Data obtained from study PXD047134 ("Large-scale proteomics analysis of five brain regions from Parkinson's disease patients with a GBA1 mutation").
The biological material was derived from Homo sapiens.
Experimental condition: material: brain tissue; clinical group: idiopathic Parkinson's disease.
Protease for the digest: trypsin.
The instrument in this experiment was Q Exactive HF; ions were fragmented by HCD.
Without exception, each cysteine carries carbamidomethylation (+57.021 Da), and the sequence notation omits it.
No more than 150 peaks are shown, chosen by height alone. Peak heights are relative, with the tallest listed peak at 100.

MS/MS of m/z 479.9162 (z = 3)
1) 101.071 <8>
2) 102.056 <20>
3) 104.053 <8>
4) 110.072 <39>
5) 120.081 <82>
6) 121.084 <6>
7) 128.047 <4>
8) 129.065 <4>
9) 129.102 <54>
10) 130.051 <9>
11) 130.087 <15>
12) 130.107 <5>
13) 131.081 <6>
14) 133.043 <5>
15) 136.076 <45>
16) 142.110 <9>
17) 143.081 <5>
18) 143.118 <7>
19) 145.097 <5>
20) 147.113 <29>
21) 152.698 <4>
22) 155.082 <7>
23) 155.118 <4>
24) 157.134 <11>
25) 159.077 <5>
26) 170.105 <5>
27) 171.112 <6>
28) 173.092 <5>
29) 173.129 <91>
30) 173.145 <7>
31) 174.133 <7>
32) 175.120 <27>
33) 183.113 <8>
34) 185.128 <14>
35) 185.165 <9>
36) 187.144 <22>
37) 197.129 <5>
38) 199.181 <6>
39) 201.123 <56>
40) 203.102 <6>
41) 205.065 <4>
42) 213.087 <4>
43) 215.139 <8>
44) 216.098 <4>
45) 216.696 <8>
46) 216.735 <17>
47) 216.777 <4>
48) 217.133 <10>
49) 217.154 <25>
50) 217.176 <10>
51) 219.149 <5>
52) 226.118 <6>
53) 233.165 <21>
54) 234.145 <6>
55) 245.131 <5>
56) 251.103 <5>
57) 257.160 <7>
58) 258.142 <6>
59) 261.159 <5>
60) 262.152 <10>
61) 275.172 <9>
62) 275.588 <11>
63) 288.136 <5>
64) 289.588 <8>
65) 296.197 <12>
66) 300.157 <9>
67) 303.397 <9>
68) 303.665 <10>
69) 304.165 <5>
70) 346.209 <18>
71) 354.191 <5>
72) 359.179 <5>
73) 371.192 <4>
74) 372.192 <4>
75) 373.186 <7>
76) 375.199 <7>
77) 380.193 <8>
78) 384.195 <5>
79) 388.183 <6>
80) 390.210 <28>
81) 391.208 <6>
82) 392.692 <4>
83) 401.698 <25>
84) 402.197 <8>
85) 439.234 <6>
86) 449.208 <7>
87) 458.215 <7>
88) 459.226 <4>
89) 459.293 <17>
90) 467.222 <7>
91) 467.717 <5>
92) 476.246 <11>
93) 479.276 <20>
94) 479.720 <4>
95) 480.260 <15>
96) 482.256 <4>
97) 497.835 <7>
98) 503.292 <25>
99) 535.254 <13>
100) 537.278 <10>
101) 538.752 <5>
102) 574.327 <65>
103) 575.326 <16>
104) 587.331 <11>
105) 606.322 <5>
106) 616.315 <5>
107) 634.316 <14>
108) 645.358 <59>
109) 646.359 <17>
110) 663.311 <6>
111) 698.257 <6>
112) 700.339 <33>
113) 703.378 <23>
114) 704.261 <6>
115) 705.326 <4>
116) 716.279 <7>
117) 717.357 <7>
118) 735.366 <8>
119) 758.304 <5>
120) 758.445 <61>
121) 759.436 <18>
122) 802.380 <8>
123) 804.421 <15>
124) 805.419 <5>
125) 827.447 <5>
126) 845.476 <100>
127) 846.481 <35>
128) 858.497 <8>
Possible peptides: {"SGKDFVTEALQSR": "99%"}
PTMs: none
Molecular formula: C61H100N18O22
Precursor mass error: +0.6 ppm
Cleavages seen: 9 of 12
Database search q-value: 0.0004
Organism: Homo sapiens
Observed mass: 1436.727 Da
Assignments:
ion	m/z
imm(Q)	101.071
imm(E)	102.056
imm(F)	120.081
imm(F) 13C	121.084
y(1)+	175.120
y(2)+	262.152
b(7)-H2O++	359.179
y(3)-NH3+	373.186
b(4)+	388.183
y(3)+	390.210
b(9)-H2O++	459.226
y(4)+	503.292
b(5)+	535.254
y(5)+	574.327
y(5)+ 13C	575.326
a(6)+	606.322
b(6)-H2O+	616.315
b(6)+	634.316
y(6)+	703.378
b(7)-H2O+	717.357
b(7)+	735.366
y(7)+	804.421
y(7)+ 13C	805.419